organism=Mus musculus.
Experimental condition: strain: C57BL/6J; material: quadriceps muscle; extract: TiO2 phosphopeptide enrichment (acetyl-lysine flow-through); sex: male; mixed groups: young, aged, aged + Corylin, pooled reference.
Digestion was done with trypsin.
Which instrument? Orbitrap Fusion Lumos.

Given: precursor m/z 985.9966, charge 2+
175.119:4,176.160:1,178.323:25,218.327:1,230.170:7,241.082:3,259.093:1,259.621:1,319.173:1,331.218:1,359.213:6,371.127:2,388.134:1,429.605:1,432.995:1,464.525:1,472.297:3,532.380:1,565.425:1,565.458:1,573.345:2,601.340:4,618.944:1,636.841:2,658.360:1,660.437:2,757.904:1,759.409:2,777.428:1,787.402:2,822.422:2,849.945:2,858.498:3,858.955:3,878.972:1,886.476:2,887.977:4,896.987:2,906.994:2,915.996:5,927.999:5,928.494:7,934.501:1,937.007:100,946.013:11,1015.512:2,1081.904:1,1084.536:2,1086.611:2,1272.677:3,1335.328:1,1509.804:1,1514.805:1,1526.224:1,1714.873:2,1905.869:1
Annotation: 175.119 is y1 | 532.380 is y2 | 660.437 is y3 | 359.213 is b1 | 472.297 is b2 | 601.340 is b3 | 658.360 is b4 | 787.402 is b5 | 886.476 is b6 | 1015.512 is b7 | 858.498 is y5-H3PO4 | 1086.611 is y7-H3PO4 | 1272.677 is y9-H3PO4 | 636.841 is y9-H3PO4++ | 1514.805 is y11-H3PO4 | 757.904 is y11-H3PO4++ | 1084.536 is b8-H3PO4 | 849.945 is b11-H3PO4++ | 331.218 is a1 | 573.345 is a3 | 759.409 is a5 | 937.007 is precursor-H3PO4++ | 230.170 is whole tag
Top candidate: (tmt)-ELEGEVES(ph)EQK(tmt)R
Confidence: very strong
Formula: C74[13C]8H138N19[15N]2O32P
Calculated mass: 1969.9763 Da
Error: +1.2 ppm
Matched intensity: 63%
Backbone bonds with an ion: 10 of 11
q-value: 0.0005
Protein match: Myosin-2 (Myh2, G3UW82)
Position in protein: 1828-1839
Protein's organism: Mus musculus
Neutral mass: 1969.979 Da
Stretches of unproven order: S8-E9